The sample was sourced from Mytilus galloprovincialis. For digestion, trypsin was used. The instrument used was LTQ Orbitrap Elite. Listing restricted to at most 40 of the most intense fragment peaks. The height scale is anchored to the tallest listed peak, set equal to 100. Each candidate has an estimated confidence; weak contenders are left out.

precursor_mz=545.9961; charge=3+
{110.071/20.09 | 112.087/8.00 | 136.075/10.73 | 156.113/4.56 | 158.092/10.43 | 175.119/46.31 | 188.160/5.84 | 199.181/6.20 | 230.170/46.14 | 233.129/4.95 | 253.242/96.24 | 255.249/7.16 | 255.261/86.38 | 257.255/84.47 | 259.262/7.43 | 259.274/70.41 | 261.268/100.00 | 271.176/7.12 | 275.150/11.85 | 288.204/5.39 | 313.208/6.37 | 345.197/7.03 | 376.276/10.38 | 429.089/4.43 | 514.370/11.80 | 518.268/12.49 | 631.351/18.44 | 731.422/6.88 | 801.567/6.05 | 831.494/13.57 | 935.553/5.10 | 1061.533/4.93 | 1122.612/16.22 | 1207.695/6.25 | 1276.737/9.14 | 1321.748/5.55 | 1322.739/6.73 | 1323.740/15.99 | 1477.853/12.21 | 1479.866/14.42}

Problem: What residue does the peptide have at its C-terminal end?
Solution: The residue is arginine (R).

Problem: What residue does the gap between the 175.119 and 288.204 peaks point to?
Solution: A residue mass of 113.084, that of leucine or isoleucine (L/I), matches the observed gap of 113.085.

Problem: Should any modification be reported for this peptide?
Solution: Yes. Modification entry: a TMT 6/10/11-plex tag on K4.

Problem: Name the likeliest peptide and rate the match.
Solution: {"RYQK(+229.16)STELLIR": "secure"}

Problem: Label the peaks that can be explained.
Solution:
112.087,immonium R-17
136.075,immonium Y
158.092,y1-17
175.119,y1
230.170,intact tag
271.176,y2-17
288.204,y2
313.208,y5-18^2
514.370,y4
731.422,b10^2
831.494,y7
1122.612,b7
1479.866,y10

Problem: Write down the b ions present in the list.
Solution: b7 and b10.

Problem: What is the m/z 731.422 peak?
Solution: The annotation at m/z 731.422 is b10^2, which stands for the first 10 residues (RYQKSTELLI), charge 2+.

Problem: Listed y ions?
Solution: y1, y2, y4, y7 and y10.